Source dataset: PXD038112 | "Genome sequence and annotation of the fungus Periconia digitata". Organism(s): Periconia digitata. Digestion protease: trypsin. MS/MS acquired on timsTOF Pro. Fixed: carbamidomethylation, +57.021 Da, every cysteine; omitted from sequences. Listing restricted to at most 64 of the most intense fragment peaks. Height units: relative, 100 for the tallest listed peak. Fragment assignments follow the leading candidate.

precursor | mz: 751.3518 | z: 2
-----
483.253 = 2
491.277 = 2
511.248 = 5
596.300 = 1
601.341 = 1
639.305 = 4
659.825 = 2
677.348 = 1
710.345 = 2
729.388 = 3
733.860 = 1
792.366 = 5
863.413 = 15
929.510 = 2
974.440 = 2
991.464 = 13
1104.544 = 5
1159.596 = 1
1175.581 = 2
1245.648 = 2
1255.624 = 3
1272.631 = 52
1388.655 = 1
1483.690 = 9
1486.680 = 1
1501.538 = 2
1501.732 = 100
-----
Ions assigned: 491.277 [y5] | 677.348 [y7 +GE] | 792.366 [y8 +D] | 863.413 [y9 +A] | 991.464 [y10 +Q] | 1104.544 [y11 +L] | 1175.581 [y12 +A] | 1272.631 [y13 +P] | 511.248 [b5] | 639.305 [b6 +Q] | 710.345 [b7 +A] | 974.440 [y10-NH3] | 1255.624 [y13-NH3] | 483.253 [a5] | 596.300 [int(PALQAD)]
Proposed peptide: NDPALQADGEGSLSK [secure]
Modified residues: none
Monoisotopic mass: 1500.7056 Da
Share of listed intensity explained: 47%
From protein: cysteine--tRNA ligase (PDIGIT_LOCUS7730, A0A9W4UED8)
Protein positions: 354-368
Observed mass: 1500.689 Da